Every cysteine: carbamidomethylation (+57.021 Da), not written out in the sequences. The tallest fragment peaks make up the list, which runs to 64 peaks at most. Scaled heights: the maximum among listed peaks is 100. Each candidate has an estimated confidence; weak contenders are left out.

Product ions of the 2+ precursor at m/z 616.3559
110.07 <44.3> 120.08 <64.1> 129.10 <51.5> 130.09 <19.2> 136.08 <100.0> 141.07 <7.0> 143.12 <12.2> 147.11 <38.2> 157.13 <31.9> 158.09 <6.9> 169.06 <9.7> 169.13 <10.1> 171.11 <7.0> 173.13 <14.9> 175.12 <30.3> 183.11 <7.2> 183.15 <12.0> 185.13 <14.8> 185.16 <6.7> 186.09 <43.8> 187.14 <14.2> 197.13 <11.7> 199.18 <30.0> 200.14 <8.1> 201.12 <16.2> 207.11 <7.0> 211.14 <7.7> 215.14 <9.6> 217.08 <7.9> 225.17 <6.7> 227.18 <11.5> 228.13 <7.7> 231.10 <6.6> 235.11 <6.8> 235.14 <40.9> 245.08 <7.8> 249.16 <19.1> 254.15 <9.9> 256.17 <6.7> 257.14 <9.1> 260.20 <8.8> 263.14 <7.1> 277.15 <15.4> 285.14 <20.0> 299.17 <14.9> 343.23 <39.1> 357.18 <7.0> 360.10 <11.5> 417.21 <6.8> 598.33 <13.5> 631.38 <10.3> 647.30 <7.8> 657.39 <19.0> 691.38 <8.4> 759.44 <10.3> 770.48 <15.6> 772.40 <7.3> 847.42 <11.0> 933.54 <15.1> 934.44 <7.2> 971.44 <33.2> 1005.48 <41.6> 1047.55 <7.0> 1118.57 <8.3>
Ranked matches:
1) ANIYLGTGVPVK (0.99)
Modifications: none
Calculated mass: 1230.6972 Da
Share of listed intensity explained: 35%
Cleavages seen: 6 of 11
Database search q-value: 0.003
Neutral mass: 1230.697 Da
Interpreted peaks: 129.10: y1-H2O | 130.09: y1-NH3 | 136.08: Y immonium | 147.11: y1 | 158.09: a2 | 169.06: b2-NH3 | 186.09: b2 | 254.15: internal GVP | 299.17: b3 | 343.23: y3 | 657.39: y7 | 770.48: y8 | 772.40: b8-H2O | 933.54: y9
Likely co-fragmented peptide: ILGTSIEDIDR [z=2] - 175.12: y1 | 227.18: b2 | 647.30: y5 | 847.42: y7 | 1005.48: y9 | 1118.57: y10

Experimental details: Digested with trypsin. How were the spectra acquired? On Orbitrap Exploris 480, using HCD.